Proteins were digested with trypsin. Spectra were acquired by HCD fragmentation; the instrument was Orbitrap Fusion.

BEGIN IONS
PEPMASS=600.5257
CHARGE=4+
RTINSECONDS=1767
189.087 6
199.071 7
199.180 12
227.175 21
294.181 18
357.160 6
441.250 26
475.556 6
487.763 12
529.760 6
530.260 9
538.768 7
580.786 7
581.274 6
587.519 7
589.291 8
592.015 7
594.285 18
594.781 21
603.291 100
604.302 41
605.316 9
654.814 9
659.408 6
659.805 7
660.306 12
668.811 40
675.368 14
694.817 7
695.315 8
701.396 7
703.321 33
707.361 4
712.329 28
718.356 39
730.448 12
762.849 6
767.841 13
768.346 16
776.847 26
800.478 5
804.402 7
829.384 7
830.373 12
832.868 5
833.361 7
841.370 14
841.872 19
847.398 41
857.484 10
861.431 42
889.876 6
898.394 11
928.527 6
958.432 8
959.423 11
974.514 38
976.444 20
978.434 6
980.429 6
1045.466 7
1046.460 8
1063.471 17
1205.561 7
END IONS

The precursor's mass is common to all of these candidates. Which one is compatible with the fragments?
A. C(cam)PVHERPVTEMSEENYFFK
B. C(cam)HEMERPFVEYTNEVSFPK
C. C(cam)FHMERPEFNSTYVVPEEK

Answer: A (C(cam)PVHERPVTEMSEENYFFK). Matched b and y fragment ions: 14 for A, 0 for B and 0 for C.

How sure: high
Assignments:
294.181: y2
357.160: b3
441.250: y3
529.760: b9-H2O++
530.260: b9-NH3++
538.768: b9++
594.285: b10-H2O++
594.781: b10-NH3++
603.291: b10++
659.805: b11-H2O++
668.811: b11++
703.321: b12-H2O++
712.329: b12++
718.356: y5
767.841: b13-H2O++
768.346: b13-H2O++ 13C
776.847: b13++
829.384: y6-H2O
830.373: y6-NH3
841.370: b14++
841.872: b14++ 13C
847.398: y6
889.876: b15-NH3++
898.394: b15++
958.432: y7-H2O
959.423: y7-NH3
976.444: y7
1045.466: y8-H2O
1046.460: y8-H2O 13C
1063.471: y8